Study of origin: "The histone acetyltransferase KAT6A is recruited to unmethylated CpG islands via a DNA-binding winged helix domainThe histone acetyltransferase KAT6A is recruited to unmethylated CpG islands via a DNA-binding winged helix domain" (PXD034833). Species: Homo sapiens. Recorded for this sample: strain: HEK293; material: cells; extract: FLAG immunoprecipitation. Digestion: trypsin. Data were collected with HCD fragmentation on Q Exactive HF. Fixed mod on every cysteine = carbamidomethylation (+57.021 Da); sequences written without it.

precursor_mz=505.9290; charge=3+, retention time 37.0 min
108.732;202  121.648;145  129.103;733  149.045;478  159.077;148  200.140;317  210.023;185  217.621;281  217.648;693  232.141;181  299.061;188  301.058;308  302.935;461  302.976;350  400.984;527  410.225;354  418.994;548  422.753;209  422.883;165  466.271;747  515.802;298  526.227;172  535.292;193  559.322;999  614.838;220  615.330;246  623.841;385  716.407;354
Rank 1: (-17.03)-QSAESVSKGGEKLGR
How sure: high, 99%
PTMs: cyclisation to pyroglutamate on the N-terminus
Chemical formula: C62H106N20O24
Theoretical neutral mass: 1514.7689 Da
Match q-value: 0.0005
From protein: Mitochondrial import inner membrane translocase subunit TIM44 (TIMM44, O43615)
Protein positions: 158-172
Order not shown by the fragments: Q1-A3, G9-L13, G14-R15
Fragment assignments: 559.322 y11^2+ | 466.271 y9^2+ | 623.841 y12^2+ | 716.407 y7 | 515.802 y10^2+ | 615.330 y12-17^2+ | 614.838 y12-18^2+ | 422.753 y8^2+ | 232.141 y2